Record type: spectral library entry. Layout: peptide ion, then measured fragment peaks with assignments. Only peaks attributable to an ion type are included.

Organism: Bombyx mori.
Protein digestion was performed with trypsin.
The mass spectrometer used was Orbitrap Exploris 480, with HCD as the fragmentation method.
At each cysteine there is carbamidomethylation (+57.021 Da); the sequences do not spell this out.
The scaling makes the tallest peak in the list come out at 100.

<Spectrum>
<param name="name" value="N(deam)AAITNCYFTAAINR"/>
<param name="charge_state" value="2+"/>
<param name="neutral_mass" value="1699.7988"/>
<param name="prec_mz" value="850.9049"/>
<mz_array>157.1338 159.0770 175.1196 185.1289 187.0718 216.0986 230.1151 258.1091 289.1620 343.1980 371.1939 402.2487 473.2878 544.3229 645.3678 792.4399 955.5036 1115.5325 1229.5770 1313.6022 1330.6261</mz_array>
<intensity_array>17 25 34 14 59 7 6 100 13 11 10 10 17 16 27 40 38 39 46 10 96</intensity_array>
<assignment>"int. AI-CO" "a2+" "y1+" "int. AI" "b2+" "int. TN" "a3+" "b3+" "y2+" "a4+" "b4+" "y3+" "y4+" "y5+" "y6+" "y7+" "y8+" "y9+" "y10+" "y11-NH3+" "y11+"</assignment>
</Spectrum>
ID confidence: 98%